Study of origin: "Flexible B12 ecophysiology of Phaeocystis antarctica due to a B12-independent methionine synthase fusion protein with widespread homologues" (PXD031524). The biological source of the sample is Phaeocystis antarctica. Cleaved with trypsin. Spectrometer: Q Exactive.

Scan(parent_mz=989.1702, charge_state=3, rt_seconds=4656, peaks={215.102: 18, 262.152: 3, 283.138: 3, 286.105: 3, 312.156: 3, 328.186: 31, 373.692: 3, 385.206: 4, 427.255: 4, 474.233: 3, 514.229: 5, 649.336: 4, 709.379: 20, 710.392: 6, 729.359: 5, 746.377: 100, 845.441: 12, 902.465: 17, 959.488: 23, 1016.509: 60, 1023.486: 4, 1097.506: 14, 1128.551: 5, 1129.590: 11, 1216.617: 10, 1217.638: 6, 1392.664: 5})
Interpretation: DVLVGPGAPM[Oxidation]APTPTLSESLGGGVPTGASASR [good, 90%]
Molecular formula: C126H209N35O45S
Theoretical neutral mass: 2964.4863 Da
Bonds covered: 12 of 31
Measured neutral mass: 2964.489 Da
Assigned peaks: 215.102 = b_2, 262.152 = y_2, 283.138 = int. GPGA, 328.186 = b_3, 373.692 = y_8 2+, 427.255 = b_4, 474.233 = y_5-NH3, 514.229 = int. PM[Oxidation]APT, 709.379 = b_8, 729.359 = y_8-NH3, 746.377 = y_8, 845.441 = y_9, 902.465 = y_10, 959.488 = y_11, 1016.509 = y_12, 1129.590 = y_13, 1216.617 = y_14